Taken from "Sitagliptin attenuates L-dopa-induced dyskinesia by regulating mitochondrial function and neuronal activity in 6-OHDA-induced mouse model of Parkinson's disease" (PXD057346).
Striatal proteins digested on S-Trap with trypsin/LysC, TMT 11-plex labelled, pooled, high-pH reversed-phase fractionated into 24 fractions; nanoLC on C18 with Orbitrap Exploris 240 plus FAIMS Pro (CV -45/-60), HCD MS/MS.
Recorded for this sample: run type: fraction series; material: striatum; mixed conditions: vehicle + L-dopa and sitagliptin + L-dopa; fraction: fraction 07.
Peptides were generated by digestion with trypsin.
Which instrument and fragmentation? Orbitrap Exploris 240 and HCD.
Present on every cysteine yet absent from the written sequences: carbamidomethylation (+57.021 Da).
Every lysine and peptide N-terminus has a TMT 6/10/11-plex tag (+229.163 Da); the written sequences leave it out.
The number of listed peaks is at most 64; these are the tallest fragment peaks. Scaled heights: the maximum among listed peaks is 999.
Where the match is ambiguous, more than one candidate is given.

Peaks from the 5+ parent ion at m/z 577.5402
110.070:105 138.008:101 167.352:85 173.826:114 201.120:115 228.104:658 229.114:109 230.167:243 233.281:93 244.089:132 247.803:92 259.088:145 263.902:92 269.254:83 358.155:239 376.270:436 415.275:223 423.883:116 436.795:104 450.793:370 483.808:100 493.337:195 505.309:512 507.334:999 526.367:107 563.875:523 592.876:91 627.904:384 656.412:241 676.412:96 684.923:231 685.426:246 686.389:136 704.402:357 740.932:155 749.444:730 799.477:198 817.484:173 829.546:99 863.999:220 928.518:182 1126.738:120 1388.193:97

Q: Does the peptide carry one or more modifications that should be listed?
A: Negative.

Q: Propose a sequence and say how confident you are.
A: KLEALLQGGEVEEVILQAEK (99%)

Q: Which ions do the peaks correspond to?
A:
376.270,y1
505.309,y2
704.402,y4
817.484,y5
829.546,b3
415.275,b3++
450.793,b4++
507.334,b5++
1126.738,b6
563.875,b6++
627.904,b7++
656.412,b8++
684.923,b9++
749.444,b10++
686.389,y4-H2O
799.477,y5-H2O
676.412,b9-NH3++
740.932,b10-NH3++
201.120,internal-EV-CO
229.114,internal-EV
244.089,internal-GGE
259.088,internal-EE
358.155,internal-EVE
230.167,cleaved tag
685.426,b9++ isotope

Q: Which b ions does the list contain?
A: b3, b4, b5, b6, b7, b8, b9 and b10.

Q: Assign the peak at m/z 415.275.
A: The peak at m/z 415.275 comes from b3++, that is, the first 3 residues (KLE), charge 2+.

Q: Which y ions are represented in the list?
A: y1, y2, y4 and y5.